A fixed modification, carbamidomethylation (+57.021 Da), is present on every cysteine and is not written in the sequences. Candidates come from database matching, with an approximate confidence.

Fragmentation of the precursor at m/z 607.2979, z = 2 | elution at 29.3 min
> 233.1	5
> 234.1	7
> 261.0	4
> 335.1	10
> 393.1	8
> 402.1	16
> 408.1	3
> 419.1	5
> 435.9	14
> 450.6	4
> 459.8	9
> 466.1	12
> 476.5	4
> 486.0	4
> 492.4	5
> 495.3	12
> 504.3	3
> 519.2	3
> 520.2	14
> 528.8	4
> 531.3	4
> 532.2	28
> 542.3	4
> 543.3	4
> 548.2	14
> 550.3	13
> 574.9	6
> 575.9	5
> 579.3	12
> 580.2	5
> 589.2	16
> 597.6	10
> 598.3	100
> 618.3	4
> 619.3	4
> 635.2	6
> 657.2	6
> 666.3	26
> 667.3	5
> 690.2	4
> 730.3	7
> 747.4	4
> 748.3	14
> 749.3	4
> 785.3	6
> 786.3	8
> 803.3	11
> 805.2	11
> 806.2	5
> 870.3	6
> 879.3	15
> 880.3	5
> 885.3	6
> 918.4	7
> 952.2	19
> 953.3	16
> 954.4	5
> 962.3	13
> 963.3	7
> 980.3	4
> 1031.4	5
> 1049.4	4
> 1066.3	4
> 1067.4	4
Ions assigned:
  234.1 y2 +SK
  335.1 y3 +T
  466.1 y4 +M
  579.3 y5 +L
  666.3 y6 +S
  803.3 y7 +H
  402.1 y7²⁺
  918.4 y8 +D
  459.8 y8²⁺
  495.3 y9²⁺ +A
  548.2 b5
  635.2 b6 +S
  748.3 b7 +L
  879.3 b8 +M
  980.3 b9 +T
  1067.4 b10 +S
  785.3 y7-H2O
  786.3 y7-NH3
  393.1 b4-H2O
  618.3 b6-NH3
  730.3 b7-H2O
  962.3 b9-H2O
  1049.4 b10-H2O
  598.3 precursor-H2O²⁺
  580.2 y5 13C
  667.3 y6 13C
  749.3 b7 13C
  880.3 b8 13C
Best hit: [Gln->pyro-Glu]-QIADHSLMTSK (0.99)
Modifications: cyclisation to pyroglutamate on the N-terminus
Precursor error: +0.3 ppm
Intensity explained: 57%
Backbone bonds with an ion: 9 of 10
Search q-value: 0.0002

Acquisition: The sample: run type: standard; material: synthetic tryptic peptide pool. Instrument: Orbitrap Fusion ETD (fragmentation by CID). Fragment masses are of low resolution, good to about 0.5 m/z. Sample: chemically synthesised peptides.